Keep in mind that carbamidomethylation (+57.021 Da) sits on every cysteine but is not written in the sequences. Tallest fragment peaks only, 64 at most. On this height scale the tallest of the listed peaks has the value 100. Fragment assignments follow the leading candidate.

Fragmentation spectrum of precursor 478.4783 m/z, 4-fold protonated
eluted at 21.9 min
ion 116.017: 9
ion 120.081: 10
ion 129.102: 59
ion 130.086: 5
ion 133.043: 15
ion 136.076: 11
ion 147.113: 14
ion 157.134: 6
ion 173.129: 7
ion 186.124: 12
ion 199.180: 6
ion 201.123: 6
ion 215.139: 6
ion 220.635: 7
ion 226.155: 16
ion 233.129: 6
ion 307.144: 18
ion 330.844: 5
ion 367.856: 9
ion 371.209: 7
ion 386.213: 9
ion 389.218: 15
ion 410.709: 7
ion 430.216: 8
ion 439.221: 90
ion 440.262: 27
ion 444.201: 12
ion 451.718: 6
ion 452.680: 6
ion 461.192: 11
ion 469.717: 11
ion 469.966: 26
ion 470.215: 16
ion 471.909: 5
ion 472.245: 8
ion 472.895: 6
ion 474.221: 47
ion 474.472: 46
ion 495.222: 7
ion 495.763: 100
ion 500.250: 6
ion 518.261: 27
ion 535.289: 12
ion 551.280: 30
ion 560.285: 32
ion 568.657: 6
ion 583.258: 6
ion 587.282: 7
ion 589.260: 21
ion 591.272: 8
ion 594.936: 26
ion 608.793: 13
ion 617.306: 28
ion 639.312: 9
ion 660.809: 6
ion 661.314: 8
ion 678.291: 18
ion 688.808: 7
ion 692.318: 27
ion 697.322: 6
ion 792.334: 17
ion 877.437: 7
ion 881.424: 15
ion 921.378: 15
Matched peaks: 120.08 (imm F), 129.10 (y1-H2O), 130.09 (y1-NH3), 133.04 (imm C(cam)), 136.08 (imm Y), 147.11 (y1), 186.12 (internal-GK), 226.16 (b2), 307.14 (y2), 330.84 (y8^3), 371.21 (b3-H2O), 389.22 (b3), 410.71 (y6^2), 430.22 (y7-H2O^2), 439.22 (y7^2), 444.20 (y3), 452.68 (b7-NH3^2), 461.19 (b7^2), 474.22 (parent-NH3^4), 474.47 (parent-NH3^4 iso1), 495.76 (y8^2), 500.25 (b4-H2O), 518.26 (b4), 551.28 (y9-H2O^2), 560.29 (y9^2), 591.27 (y4), 594.94 (y14^3), 608.79 (y10-NH3^2), 617.31 (y10^2), 678.29 (b5), 688.81 (y11-NH3^2), 692.32 (y5), 697.32 (y11^2), 792.33 (b6), 877.44 (y7), 921.38 (b7)
Interpretation: KPYECNELGKTFHCK
Confidence: firm, 99%
Calculated monoisotopic mass: 1909.8815 Da | Mass error: +1.4 ppm | Share of listed intensity explained: 74% | Measured neutral mass: 1909.884 Da

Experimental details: The sample: run type: standard. Fragmentation: HCD. No biological sample was used; the peptides were synthesised.